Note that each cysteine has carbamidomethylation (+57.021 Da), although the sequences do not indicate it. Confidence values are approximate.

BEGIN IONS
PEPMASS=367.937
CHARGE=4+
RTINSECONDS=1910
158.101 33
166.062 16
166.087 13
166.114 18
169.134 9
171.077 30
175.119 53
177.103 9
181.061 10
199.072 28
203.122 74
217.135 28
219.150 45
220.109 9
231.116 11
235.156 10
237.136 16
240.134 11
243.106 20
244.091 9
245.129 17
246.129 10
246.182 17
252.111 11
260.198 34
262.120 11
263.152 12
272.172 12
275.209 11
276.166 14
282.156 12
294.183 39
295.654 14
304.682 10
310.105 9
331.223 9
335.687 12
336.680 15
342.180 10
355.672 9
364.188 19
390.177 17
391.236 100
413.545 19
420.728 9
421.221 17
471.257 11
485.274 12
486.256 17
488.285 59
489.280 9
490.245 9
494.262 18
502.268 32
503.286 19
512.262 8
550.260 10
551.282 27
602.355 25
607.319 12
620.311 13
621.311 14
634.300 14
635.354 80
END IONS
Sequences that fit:
- MVHNFLHSGDRR | 99%
Chemical formula: C62H97N23O17S; Monoisotopic mass: 1467.7153 Da; Explained intensity: 23%; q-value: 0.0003; Order not fixed by the main ion series: M1-V2, S8-D10
Peaks accounted for: 166.114 [y2²⁺]; 175.119 [y1]; 203.122 [a2]; 231.116 [b2]; 295.654 [y5²⁺]; 331.223 [y2]; 355.672 [y6-NH3²⁺]; 364.188 [y6²⁺]; 413.545 [y10³⁺]; 420.728 [y7²⁺]; 490.245 [precursor³⁺]; 494.262 [y8²⁺]; 512.262 [int(HNFL)]; 551.282 [y9²⁺]

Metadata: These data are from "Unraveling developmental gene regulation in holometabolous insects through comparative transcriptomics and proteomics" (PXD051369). Sample: Bombyx mori. enzyme=trypsin. The instrument was Orbitrap Exploris 480, and the fragmentation method was HCD.